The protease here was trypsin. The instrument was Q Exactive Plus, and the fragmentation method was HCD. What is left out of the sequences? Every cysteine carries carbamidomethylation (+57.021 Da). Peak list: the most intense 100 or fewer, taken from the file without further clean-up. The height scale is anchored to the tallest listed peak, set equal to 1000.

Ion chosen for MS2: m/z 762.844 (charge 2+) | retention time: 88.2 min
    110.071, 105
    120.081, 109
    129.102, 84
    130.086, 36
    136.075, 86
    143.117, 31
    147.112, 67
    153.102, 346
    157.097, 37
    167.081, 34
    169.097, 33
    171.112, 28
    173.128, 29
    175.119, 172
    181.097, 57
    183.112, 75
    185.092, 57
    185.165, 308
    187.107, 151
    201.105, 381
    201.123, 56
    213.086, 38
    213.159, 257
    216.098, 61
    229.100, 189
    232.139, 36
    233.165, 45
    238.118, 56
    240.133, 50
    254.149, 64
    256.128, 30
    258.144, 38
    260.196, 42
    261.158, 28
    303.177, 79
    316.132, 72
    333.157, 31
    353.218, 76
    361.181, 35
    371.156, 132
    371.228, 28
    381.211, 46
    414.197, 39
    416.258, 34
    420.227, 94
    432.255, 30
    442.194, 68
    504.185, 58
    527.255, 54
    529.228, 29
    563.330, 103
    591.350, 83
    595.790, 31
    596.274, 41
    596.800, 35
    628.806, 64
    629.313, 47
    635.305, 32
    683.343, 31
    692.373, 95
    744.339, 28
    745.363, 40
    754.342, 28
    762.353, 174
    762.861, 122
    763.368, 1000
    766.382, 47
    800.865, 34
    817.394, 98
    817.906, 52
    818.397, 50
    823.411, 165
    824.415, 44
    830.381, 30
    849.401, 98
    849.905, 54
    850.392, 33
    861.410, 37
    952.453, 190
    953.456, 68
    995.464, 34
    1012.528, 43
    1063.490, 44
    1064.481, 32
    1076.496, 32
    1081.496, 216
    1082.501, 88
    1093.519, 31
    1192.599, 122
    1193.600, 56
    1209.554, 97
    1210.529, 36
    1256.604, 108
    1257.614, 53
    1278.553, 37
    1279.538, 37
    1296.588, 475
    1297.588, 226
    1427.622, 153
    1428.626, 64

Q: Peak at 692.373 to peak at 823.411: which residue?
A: Spacing 131.038 -> methionine (M), residue mass 131.040.

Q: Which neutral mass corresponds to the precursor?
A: The expression (m/z − 1.00728) × 2 evaluates to 1523.673 Da.

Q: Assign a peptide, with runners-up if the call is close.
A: PMSQEEMEFIQR
Probability: 0.99

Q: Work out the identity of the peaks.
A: 175.119 y_1 +R | 303.177 y_2 +Q | 416.258 y_3 +I | 563.330 y_4 +F | 692.373 y_5 +E | 823.411 y_6 +M | 952.453 y_7 +E | 1081.496 y_8 +E | 1209.554 y_9 +Q | 1296.588 y_10 +S | 1427.622 y_11 +M | 229.100 b_2 +PM | 316.132 b_3 +S | 1063.490 y_8-H2O | 596.274 y_9-H2O²⁺ | 201.105 a_2 | 120.081 imm F | 824.415 y_6 13C | 953.456 y_7 13C | 1082.501 y_8 13C | 1297.588 y_10 13C | 1428.626 y_11 13C

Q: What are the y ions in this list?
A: y1, y2, y3, y4, y5, y6, y7, y8, y9, y10 and y11.

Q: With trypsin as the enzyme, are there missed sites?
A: Missed cleavages: none.

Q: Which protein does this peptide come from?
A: Alpha-ketoglutarate dehydrogenase component 4 (Kgd4, Q9CQX8), residues 87 to 98; number of other genes with the same peptide: 1.

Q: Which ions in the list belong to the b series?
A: b2 and b3.